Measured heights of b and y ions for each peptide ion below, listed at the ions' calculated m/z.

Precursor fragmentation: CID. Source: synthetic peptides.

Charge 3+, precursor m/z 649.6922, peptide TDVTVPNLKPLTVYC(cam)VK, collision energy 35
* 217.082 -> I=6 "b2"
* 316.150 -> I=7 "b3"
* 417.198 -> I=5 "b4"
* 490.268 -> I=8 "y8^2"
* 516.266 -> I=13 "b5"
* 554.315 -> I=2 "y9^2"
* 569.275 -> I=2 "y4"
* 640.366 -> I=3 "b12^2"
* 668.344 -> I=2 "y5"
* 716.405 -> I=100 "y12^2"
* 765.939 -> I=18 "y13^2"
* 769.391 -> I=2 "y6"
* 816.463 -> I=70 "y14^2"
* 840.446 -> I=1 "b8"
* 865.997 -> I=59 "y15^2"
* 923.511 -> I=3 "y16^2"
* 968.541 -> I=2 "b9"
* 979.528 -> I=5 "y8"

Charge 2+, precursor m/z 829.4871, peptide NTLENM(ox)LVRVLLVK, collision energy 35
* 359.265 -> I=10 "y3"
* 472.349 -> I=20 "y4"
* 544.282 -> I=90 "b9^2"
* 571.418 -> I=30 "y5"
* 593.816 -> I=100 "b10^2"
* 600.878 -> I=20 "y10^2"
* 650.358 -> I=80 "b11^2"
* 665.400 -> I=60 "y11^2"
* 706.900 -> I=50 "b12^2"
* 719.303 -> I=10 "b6"
* 721.942 -> I=30 "y12^2"
* 727.519 -> I=50 "y6"
* 756.434 -> I=50 "b13^2"
* 772.466 -> I=60 "y13^2"
* 931.455 -> I=20 "b8"
* 939.671 -> I=20 "y8"
* 1086.707 -> I=10 "y9"
* 1087.556 -> I=20 "b9"
* 1186.625 -> I=30 "b10"
* 1200.750 -> I=20 "y10"
* 1299.709 -> I=60 "b11"
* 1412.793 -> I=50 "b12"
* 1511.861 -> I=50 "b13"

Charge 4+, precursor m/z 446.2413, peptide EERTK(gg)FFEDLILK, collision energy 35
* 147.113 -> I=5 "y1"
* 187.144 -> I=7 "y3^2"
* 243.686 -> I=11 "y4^2"
* 260.197 -> I=52 "y2"
* 301.200 -> I=7 "y5^2"
* 351.510 -> I=3 "b7^3"
* 365.721 -> I=2 "y6^2"
* 373.281 -> I=100 "y3"
* 379.693 -> I=5 "b5^2"
* 394.524 -> I=12 "b8^3"
* 415.194 -> I=1 "b3"
* 422.908 -> I=3 "y9^3"
* 432.867 -> I=15 "b9^3"
* 439.255 -> I=1 "y7^2"
* 453.227 -> I=1 "b6^2"
* 470.561 -> I=20 "b10^3"
* 486.365 -> I=18 "y4"
* 508.624 -> I=11 "y11^3"
* 512.789 -> I=7 "y8^2"
* 516.241 -> I=1 "b4"
* 526.762 -> I=4 "b7^2"
* 545.951 -> I=2 "b12^3"
* 551.638 -> I=7 "y12^3"
* 591.283 -> I=8 "b8^2"
* 601.392 -> I=29 "y5"
* 633.858 -> I=1 "y9^2"
* 648.796 -> I=18 "b9^2"
* 684.382 -> I=1 "y10^2"
* 705.338 -> I=25 "b10^2"
* 730.435 -> I=4 "y6"
* 761.880 -> I=2 "b11^2"
* 762.433 -> I=2 "y11^2"

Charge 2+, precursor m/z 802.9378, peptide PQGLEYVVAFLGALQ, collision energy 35
* 260.160 -> I=4 "y2"
* 388.219 -> I=7 "y4"
* 396.224 -> I=2 "b4"
* 501.303 -> I=31 "y5"
* 525.267 -> I=16 "b5"
* 648.372 -> I=27 "y6"
* 688.330 -> I=22 "b6"
* 719.409 -> I=35 "y7"
* 787.398 -> I=51 "b7"
* 818.477 -> I=16 "y8"
* 886.467 -> I=95 "b8"
* 917.545 -> I=7 "y9"
* 957.504 -> I=62 "b9"
* 1080.609 -> I=5 "y10"
* 1104.572 -> I=100 "b10"
* 1217.656 -> I=56 "b11"
* 1274.678 -> I=7 "b12"
* 1345.715 -> I=24 "b13"
* 1458.799 -> I=18 "b14"

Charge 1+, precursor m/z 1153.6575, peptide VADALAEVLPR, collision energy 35
* 385.256 -> I=2 "y3"
* 484.324 -> I=12 "y4"
* 613.367 -> I=1 "y5"
* 670.341 -> I=5 "b7"
* 684.404 -> I=1 "y6"
* 769.409 -> I=3 "b8"
* 797.488 -> I=2 "y7"
* 868.525 -> I=100 "y8"
* 882.493 -> I=2 "b9"
* 983.552 -> I=6 "y9"

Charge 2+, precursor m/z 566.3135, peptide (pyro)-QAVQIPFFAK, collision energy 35
* 218.150 -> I=2 "y2"
* 282.145 -> I=4 "b3"
* 305.173 -> I=1 "y5^2"
* 365.218 -> I=2 "y3"
* 410.203 -> I=22 "b4"
* 425.745 -> I=14 "y7^2"
* 475.279 -> I=7 "y8^2"
* 510.797 -> I=4 "y9^2"
* 512.287 -> I=4 "y4"
* 523.287 -> I=77 "b5"
* 609.340 -> I=100 "y5"
* 620.340 -> I=2 "b6"
* 722.424 -> I=18 "y6"
* 767.409 -> I=4 "b7"
* 850.482 -> I=3 "y7"
* 914.477 -> I=6 "b8"
* 985.514 -> I=3 "b9"

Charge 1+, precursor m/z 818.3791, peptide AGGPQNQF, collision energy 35
* 283.140 -> I=6 "b4"
* 408.188 -> I=6 "y3"
* 411.199 -> I=19 "b5"
* 525.242 -> I=56 "b6"
* 633.299 -> I=59 "y5"
* 653.300 -> I=100 "b7"
* 690.321 -> I=67 "y6"
* 747.342 -> I=4 "y7"